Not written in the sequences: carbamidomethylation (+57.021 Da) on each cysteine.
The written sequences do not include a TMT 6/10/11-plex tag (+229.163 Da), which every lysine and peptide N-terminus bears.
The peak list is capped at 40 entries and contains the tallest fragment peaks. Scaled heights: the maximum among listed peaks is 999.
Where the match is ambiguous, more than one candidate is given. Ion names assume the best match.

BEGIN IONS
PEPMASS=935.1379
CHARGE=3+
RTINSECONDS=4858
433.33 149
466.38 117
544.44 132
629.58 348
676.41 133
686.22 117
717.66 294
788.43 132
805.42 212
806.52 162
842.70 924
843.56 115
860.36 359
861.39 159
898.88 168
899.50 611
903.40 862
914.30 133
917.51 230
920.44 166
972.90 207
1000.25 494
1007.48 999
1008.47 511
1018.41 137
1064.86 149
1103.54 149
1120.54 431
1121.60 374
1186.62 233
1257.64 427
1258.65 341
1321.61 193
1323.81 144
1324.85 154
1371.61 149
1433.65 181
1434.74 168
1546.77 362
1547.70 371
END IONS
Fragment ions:
* 433.33 = y2
* 466.38 = b7^2
* 629.58 = y9^2
* 676.41 = y4
* 717.66 = b12^2
* 788.43 = y5-17
* 805.42 = y5
* 842.70 = b14^2
* 860.36 = b6
* 861.39 = b6 13C
* 898.88 = b15^2
* 903.40 = y6-17 or a7
* 920.44 = y6
* 972.90 = y16^2
* 1000.25 = b17^2
* 1007.48 = y7
* 1008.47 = y7 13C
* 1018.41 = b8
* 1064.86 = b18^2
* 1103.54 = y8-17
* 1120.54 = y8
* 1257.64 = y9
* 1258.65 = y9 13C
* 1433.65 = b12
* 1434.74 = b12 13C
* 1546.77 = b13
* 1547.70 = b13 13C
Peptide call: IACNGDASSSQIIHISDENEGK (99%)
Mods: only the fixed ones; Elemental formula: C110[13C]8H193N31[15N]2O43S; Monoisotopic mass: 2802.3860 Da; Mass error: +2.1 ppm; Bond coverage: 11 of 21; Measured neutral mass: 2802.392 Da

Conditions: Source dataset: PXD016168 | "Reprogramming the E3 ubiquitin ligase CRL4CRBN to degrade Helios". The sample was obtained from Homo sapiens. The sample: run type: fraction series; strain: Jurkat; material: cells; health: T-cell acute lymphoblastic leukemia cell line; time: 4 hours; tmt channels: vehicle (DMSO) x3, ALV1 1 µM, ALV2 1 µM; fraction: 7. The sample was digested using trypsin. Which instrument and fragmentation? Orbitrap Fusion Lumos and CID. Fragment tolerance: 0.5 m/z.